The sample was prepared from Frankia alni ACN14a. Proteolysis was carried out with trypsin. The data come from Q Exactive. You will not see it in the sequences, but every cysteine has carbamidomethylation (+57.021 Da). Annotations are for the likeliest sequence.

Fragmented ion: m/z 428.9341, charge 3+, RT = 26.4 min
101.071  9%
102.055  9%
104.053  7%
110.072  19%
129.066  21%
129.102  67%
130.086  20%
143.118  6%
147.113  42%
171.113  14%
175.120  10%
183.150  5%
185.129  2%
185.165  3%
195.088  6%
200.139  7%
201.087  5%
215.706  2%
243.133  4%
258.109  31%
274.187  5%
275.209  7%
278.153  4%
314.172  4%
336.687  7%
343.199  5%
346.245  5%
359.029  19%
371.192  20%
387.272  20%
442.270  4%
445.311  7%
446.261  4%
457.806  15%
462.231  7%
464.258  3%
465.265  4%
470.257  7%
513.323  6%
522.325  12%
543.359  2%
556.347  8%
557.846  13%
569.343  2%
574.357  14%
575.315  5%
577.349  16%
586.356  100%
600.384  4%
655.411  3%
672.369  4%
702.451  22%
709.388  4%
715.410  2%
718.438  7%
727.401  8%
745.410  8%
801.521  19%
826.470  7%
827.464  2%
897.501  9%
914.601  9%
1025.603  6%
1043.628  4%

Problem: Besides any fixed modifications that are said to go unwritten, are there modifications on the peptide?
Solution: None to report.

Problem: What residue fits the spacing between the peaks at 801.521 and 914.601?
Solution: A residue mass of 113.084, that of leucine or isoleucine (L/I), matches the observed gap of 113.080.

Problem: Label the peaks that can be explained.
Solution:
147.113 y1
275.209 y2
346.245 y3
445.311 y4
574.357 y5
702.451 y6
801.521 y7
914.601 y8
457.806 y8^2+
522.325 y9^2+
557.846 y10^2+
586.356 y11^2+
171.113 b2
371.192 b4
129.102 y1-H2O
130.086 y1-NH3
556.347 y5-H2O
513.323 y9-H2O^2+
577.349 y11-H2O^2+
143.118 a2
343.199 a4
101.071 GA-CO internal
129.066 GA internal
200.139 AK internal
201.087 AE internal
243.133 EL internal
258.109 GAE internal
314.172 AEL internal
102.055 immonium E

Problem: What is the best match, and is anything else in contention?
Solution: IGAELVKEVAKK
Confidence: 99%

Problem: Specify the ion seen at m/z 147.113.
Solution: The identity of the m/z 147.113 peak is y1: the last residue (K), charge 1+.

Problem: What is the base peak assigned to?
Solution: m/z 586.356 is identified as y11^2+, representing the last 11 residues (GAELVKEVAKK), charge 2+.

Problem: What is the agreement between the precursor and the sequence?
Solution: The computed m/z is 428.9344; the error is therefore -0.6 ppm.

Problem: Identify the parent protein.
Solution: Chaperonin GroEL 4 (groEL4, Q0RB64), residues 68 to 79; it is shared, with other genes numbering 2.